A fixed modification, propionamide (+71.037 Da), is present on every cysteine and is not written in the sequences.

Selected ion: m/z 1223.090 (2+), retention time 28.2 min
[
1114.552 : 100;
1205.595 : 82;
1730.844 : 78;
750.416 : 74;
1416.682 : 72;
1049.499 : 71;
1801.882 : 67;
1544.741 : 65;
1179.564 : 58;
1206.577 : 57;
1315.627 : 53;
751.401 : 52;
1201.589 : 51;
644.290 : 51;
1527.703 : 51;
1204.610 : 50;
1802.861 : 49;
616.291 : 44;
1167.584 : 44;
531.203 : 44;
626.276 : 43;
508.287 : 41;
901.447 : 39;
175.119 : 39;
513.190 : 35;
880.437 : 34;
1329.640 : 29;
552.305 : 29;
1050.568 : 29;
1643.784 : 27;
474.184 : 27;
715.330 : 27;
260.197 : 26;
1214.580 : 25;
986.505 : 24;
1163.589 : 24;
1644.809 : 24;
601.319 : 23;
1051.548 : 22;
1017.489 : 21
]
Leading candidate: ASAEN(+0.98)GIASVQTNSPHEAQYEIK
Confidence: 45%
Close rivals: ASAEN(+0.98)GIASVQTNSPHEAQYELK 45%; something unlisted 10%
The sequence fits with Ile and with Leu.
Precursor neutral mass: 2444.165 Da
Explained peaks under the best match:
| m/z | ion |
|---|---|
| 260.20 | y(2)+ |
| 474.18 | b(5)+ |
| 513.19 | b(6)-H2O+ |
| 531.20 | b(6)+ |
| 552.31 | y(4)+ |
| 616.29 | a(7)+ |
| 626.28 | b(7)-H2O+ |
| 644.29 | b(7)+ |
| 715.33 | b(8)+ |
| 751.40 | y(6)+ |
| 880.44 | y(7)+ |
| 901.45 | y(16)++ |
| 986.51 | y(18)++ |
| 1017.49 | y(8)+ |
| 1114.55 | y(9)+ |
| 1201.59 | y(10)+ |
| 1214.58 | prec-NH3++ |
| 1315.63 | y(11)+ |
| 1416.68 | y(12)+ |
| 1527.70 | y(13)-NH3+ |
| 1544.74 | y(13)+ |
| 1643.78 | y(14)+ |
| 1730.84 | y(15)+ |
| 1801.88 | y(16)+ |

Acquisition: Cleaved with trypsin. Instrument: Q Exactive.